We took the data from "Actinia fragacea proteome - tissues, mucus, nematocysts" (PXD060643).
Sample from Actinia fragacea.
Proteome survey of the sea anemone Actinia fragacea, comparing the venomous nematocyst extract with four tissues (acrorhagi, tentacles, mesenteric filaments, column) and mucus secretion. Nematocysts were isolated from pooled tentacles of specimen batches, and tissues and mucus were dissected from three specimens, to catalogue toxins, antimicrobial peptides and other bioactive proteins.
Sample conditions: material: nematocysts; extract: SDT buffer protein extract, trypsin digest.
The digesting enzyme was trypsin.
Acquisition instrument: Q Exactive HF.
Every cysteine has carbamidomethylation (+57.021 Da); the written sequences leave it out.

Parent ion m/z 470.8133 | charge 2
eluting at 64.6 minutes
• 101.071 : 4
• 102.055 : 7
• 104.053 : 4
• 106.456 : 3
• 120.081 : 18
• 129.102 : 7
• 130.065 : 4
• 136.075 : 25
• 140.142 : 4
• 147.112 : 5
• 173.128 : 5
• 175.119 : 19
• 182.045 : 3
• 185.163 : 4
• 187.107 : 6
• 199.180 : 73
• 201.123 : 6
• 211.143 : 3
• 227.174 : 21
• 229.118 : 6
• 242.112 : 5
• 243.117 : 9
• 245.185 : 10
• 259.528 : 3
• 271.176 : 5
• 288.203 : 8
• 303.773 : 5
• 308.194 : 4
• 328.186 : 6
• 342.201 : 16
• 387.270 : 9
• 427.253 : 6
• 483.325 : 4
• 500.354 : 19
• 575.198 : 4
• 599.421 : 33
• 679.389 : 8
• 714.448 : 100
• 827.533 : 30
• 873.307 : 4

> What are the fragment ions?
y_1 175.119, y_2 288.203, y_3 387.270, y_4 500.354, y_5 599.421, y_6 714.448, y_7 827.533, b_2 227.174, b_3 342.201, y_2-NH3 271.176, y_4-NH3 483.325, a_2 199.180, int. LD-CO 201.123, int. LD 229.118, int. LDV 328.186, int. DVLV 427.253

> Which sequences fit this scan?
ILDVLVLR
Reliability: firm, 99%
Competing matches: nothing close

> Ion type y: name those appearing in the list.
y1, y2, y3, y4, y5, y6 and y7.

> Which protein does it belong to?
Trafficking protein particle complex subunit 5 (LOC116300667, A0A6P8IFH7, Actinia tenebrosa), residues 66 to 73.

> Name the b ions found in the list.
b2 and b3.